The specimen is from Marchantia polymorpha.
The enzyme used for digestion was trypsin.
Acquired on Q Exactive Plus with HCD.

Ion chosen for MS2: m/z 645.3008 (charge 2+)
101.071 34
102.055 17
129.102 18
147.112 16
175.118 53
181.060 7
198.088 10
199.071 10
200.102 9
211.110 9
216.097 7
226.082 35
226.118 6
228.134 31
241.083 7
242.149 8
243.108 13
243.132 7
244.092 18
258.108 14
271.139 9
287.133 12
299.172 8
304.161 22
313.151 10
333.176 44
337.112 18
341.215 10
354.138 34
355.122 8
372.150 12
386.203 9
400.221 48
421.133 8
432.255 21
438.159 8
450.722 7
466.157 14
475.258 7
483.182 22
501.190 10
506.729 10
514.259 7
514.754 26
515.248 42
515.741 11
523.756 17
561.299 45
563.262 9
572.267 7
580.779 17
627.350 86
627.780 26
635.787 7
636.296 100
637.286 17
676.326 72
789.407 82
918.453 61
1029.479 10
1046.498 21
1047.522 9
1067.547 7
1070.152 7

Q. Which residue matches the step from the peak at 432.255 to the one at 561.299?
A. The interval measures 129.044 and matches glutamate (E), residue mass 129.043.

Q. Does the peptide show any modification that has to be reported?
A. No modification to report.

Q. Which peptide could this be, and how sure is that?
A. ENQELDEKER, confident

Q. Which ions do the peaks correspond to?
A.
175.12	y1
304.16	y2
432.26	y3
561.30	y4
676.33	y5
789.41	y6
918.45	y7
1046.50	y8
523.76	y8²⁺
580.78	y9²⁺
244.09	b2
372.15	b3
501.19	b4
287.13	y2-NH3
386.20	y6-H2O²⁺
450.72	y7-H2O²⁺
1029.48	y8-NH3
514.75	y8-H2O²⁺
515.25	y8-NH3²⁺
572.27	y9-NH3²⁺
226.08	b2-H2O
354.14	b3-H2O
355.12	b3-NH3
483.18	b4-H2O
102.06	a1
216.10	a2
636.30	precursor-H2O²⁺
243.11	int(NQ)
243.13	int(EL)
258.11	int(QE)
101.07	imm Q

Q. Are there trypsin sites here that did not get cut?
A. 1; cleavage was missed after K8.

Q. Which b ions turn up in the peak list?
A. b2, b3 and b4.

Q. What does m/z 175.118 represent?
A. For m/z 175.118, the assignment is y1: the last residue (R), charge 1+.

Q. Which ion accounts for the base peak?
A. Peak at m/z 636.296, assigned precursor-H2O²⁺: the whole peptide after loss of water.